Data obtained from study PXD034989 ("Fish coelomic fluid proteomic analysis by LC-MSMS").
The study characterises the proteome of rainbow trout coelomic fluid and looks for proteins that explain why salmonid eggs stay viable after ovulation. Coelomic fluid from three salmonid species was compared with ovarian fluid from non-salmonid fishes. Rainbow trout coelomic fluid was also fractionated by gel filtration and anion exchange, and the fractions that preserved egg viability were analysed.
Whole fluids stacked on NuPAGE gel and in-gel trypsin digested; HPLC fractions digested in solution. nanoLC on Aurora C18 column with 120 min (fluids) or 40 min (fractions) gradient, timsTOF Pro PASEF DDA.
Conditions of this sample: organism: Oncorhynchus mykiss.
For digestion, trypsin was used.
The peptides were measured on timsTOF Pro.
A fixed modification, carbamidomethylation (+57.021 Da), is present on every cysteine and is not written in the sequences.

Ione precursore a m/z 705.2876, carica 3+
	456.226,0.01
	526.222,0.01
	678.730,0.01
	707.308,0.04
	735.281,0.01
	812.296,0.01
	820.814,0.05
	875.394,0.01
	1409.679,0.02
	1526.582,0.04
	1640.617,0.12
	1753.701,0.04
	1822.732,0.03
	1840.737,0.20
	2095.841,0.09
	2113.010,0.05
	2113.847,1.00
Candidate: CLSLNGECEHFCNSSGSR (confidence 90%)
PTMs: only the fixed ones; Calculated monoisotopic mass: 2112.8412 Da; Precursor mass error: -0.1 ppm; Intensity explained: 87%; Bond coverage: 6 of 17; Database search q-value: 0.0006; Neutral mass: 2112.841 Da; Residues the ladder does not order: C1-L2, E7-E9, H10-R18
Identified fragments: {"526.222": "y(9)(2+)", "735.281": "y(12)(2+)", "1526.582": "y(13)", "1640.617": "y(14)", "820.814": "y(14)(2+)", "1753.701": "y(15)", "1840.737": "y(16)", "812.296": "y(14)-17(2+)", "1822.732": "y(16)-18", "456.226": "b(4)-18", "2113.847": "p"}